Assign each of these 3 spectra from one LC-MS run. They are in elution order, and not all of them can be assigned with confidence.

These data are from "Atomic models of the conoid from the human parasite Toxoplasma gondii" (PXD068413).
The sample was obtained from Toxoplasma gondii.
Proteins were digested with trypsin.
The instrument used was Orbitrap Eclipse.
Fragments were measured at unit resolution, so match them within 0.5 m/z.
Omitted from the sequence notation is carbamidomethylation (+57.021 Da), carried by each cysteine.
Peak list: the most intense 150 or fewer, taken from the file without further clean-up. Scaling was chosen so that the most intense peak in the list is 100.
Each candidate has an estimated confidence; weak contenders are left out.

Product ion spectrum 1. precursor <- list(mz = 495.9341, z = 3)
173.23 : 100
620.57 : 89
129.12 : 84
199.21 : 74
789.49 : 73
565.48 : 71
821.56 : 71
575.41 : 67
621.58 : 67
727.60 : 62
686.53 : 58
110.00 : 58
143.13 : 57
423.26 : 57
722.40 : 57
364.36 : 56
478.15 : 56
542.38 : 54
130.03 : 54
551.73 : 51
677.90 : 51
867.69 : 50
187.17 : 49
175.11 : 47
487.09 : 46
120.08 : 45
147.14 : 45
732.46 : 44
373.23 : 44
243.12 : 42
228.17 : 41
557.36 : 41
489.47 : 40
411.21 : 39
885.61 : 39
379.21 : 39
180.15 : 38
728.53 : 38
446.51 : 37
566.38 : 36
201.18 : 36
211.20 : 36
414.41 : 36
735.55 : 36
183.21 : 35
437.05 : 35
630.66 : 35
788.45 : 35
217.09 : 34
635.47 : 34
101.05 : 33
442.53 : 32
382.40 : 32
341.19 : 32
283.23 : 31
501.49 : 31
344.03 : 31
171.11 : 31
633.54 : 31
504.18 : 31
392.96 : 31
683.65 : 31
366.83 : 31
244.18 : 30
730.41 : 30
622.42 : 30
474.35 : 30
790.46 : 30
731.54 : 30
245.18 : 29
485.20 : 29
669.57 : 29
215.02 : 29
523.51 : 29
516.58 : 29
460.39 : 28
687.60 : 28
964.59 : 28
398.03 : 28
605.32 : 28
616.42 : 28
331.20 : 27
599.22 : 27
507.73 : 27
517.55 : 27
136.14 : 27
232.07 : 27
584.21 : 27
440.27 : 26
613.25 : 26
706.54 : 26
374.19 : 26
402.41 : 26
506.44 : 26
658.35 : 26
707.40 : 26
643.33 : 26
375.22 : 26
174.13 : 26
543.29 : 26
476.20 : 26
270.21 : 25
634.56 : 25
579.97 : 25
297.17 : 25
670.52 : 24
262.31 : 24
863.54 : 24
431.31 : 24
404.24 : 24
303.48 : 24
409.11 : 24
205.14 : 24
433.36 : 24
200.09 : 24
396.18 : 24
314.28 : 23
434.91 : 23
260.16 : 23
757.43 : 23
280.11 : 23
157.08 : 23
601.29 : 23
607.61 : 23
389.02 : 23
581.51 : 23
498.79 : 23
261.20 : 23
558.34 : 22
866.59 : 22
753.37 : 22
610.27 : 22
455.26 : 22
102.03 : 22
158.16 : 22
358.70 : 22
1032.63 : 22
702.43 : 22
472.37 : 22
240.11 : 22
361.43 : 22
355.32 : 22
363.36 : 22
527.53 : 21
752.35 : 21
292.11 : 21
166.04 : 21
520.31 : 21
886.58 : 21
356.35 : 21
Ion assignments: none
Putative peptide: no reliable match

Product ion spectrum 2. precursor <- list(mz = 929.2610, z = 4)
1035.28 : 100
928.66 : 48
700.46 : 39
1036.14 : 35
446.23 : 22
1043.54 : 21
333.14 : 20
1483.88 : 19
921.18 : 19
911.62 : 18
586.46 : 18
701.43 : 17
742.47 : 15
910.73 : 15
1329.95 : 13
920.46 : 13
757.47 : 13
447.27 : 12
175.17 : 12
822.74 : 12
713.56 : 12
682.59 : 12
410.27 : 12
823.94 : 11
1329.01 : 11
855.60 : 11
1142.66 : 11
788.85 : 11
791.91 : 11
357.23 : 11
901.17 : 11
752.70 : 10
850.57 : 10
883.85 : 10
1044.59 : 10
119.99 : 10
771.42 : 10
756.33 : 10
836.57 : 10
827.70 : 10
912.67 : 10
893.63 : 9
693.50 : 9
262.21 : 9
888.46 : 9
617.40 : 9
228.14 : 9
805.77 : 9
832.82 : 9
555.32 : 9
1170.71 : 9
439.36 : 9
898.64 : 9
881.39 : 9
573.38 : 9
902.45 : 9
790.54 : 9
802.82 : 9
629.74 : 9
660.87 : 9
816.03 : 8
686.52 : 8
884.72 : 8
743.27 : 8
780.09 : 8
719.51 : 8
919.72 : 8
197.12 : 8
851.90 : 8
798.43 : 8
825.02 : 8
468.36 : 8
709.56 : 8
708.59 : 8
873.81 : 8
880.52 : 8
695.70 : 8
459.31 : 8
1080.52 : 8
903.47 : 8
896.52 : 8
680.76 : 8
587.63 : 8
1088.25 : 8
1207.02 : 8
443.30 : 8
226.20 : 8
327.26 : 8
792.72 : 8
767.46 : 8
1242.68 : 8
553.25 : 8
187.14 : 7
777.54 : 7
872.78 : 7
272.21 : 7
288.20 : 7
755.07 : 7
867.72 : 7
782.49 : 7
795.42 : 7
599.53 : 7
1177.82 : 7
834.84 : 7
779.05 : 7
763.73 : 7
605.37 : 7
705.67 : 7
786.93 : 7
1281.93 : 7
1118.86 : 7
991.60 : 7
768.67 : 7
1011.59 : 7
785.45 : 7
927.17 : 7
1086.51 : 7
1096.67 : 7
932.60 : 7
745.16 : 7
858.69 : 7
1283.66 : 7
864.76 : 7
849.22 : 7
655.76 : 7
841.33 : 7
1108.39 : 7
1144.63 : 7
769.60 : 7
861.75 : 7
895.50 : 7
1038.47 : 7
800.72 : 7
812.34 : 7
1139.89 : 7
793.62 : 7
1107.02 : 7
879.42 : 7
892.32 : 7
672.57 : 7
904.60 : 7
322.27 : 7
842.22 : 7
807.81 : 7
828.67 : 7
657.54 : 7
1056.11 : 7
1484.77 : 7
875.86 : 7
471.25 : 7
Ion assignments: none
Putative peptide: no confident match

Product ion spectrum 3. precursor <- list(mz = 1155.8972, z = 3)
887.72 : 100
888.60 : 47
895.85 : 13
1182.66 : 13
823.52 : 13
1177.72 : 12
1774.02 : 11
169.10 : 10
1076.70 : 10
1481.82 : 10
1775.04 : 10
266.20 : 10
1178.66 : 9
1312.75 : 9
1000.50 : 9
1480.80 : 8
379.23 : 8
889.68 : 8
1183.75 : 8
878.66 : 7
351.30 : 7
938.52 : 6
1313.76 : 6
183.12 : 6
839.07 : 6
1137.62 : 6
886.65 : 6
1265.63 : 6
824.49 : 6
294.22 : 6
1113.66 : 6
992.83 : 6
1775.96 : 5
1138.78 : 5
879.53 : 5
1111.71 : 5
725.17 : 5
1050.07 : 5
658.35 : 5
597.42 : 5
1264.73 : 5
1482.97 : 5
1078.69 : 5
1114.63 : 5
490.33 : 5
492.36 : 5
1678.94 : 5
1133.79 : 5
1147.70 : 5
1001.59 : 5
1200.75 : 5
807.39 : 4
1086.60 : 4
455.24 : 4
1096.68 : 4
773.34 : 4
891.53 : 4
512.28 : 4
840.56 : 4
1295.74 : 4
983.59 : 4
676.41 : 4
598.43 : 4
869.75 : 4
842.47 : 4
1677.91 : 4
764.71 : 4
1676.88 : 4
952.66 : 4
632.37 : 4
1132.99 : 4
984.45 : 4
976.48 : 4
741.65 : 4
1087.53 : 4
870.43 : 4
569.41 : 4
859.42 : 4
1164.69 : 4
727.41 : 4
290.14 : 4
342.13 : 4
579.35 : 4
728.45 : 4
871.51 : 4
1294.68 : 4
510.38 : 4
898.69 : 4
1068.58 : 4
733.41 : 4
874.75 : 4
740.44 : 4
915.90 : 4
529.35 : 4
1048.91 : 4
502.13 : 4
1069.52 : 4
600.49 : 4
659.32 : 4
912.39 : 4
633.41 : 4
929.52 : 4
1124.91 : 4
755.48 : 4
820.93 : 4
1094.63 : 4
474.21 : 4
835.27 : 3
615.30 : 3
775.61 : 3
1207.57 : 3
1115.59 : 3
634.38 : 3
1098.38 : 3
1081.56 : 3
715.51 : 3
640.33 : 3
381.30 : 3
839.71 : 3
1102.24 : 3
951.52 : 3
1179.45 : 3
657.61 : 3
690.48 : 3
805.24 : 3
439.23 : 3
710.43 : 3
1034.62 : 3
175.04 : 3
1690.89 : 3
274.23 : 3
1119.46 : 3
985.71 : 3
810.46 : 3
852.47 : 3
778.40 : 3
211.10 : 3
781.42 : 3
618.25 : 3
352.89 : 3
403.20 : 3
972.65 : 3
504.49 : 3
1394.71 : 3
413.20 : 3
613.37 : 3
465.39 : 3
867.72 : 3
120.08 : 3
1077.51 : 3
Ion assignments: none
Putative peptide: no peptide assigned